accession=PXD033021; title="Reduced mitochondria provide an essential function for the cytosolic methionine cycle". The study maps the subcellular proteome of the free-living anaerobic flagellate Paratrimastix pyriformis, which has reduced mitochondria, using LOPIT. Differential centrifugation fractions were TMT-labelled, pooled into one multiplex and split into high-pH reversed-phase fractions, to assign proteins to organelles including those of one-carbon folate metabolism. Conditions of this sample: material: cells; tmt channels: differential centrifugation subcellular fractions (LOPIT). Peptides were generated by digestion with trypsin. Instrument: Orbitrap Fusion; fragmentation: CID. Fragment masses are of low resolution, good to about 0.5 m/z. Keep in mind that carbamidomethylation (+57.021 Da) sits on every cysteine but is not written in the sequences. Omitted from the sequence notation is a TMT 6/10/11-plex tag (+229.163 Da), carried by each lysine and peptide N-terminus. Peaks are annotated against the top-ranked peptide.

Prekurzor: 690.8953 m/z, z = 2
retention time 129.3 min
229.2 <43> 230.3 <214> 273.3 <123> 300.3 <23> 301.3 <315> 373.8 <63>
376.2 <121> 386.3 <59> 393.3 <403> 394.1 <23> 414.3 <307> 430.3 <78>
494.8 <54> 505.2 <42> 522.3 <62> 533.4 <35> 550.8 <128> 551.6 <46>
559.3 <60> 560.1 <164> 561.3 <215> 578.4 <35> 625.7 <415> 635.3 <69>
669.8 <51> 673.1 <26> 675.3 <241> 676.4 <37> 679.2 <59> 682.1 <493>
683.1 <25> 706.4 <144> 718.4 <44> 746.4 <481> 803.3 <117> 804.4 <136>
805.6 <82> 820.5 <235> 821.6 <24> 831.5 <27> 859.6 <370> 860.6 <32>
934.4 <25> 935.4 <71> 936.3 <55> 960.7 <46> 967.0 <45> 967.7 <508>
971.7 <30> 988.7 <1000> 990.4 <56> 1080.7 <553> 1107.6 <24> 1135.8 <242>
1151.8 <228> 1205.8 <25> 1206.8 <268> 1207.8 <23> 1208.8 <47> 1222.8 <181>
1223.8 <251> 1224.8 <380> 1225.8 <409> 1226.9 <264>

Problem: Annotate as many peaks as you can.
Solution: [(393.3, "y3 +FAR"), (522.3, "y4 +E"), (635.3, "y5 +L"), (706.4, "y6 +A"), (820.5, "y7 +N"), (967.7, "y8 +F"), (1080.7, "y9 +L"), (301.3, "b1 +A"), (414.3, "b2 +L"), (561.3, "b3 +F"), (675.3, "b4 +N"), (746.4, "b5 +A"), (859.6, "b6 +L"), (988.7, "b7 +E"), (1135.8, "b8 +F"), (1206.8, "b9 +A"), (229.2, "y2-NH3"), (376.2, "y3-NH3"), (505.2, "y4-NH3"), (803.3, "y7-NH3"), (971.7, "b7-NH3"), (273.3, "a1"), (386.3, "a2"), (533.4, "a3"), (718.4, "a5"), (831.5, "a6"), (960.7, "a7"), (1107.6, "a8"), (682.1, "prec-H2O++"), (394.1, "y3 M+1"), (676.4, "b4 M+1"), (821.6, "y7 M+1"), (860.6, "b6 M+1"), (1207.8, "b9 M+1")]

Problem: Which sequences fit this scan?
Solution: ALFNALEFAR
Est. probability: 0.99

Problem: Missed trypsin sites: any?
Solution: No missed cleavages.